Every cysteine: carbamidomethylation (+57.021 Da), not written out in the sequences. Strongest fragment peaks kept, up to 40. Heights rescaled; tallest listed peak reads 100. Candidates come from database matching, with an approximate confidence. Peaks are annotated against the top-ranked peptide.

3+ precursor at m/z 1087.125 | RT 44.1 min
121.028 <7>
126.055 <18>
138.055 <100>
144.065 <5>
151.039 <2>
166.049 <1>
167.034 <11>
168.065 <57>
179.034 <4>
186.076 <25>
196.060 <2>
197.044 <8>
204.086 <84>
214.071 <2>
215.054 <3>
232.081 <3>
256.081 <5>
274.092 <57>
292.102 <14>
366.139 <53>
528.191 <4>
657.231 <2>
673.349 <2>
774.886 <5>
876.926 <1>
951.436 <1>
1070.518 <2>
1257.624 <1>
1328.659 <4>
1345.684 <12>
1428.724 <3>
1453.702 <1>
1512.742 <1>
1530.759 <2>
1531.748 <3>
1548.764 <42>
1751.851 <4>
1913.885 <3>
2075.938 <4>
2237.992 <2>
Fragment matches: nothing assigned
Candidate sequences: no peptide assigned
Precursor neutral mass: 3258.353 Da

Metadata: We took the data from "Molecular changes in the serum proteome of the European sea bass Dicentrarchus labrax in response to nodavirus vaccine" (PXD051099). The biological material was derived from Dicentrarchus labrax. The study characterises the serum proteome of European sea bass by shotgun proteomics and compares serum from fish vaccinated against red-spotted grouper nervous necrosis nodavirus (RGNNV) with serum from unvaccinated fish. Digestion was done with trypsin. Spectra were acquired on Orbitrap Exploris 480.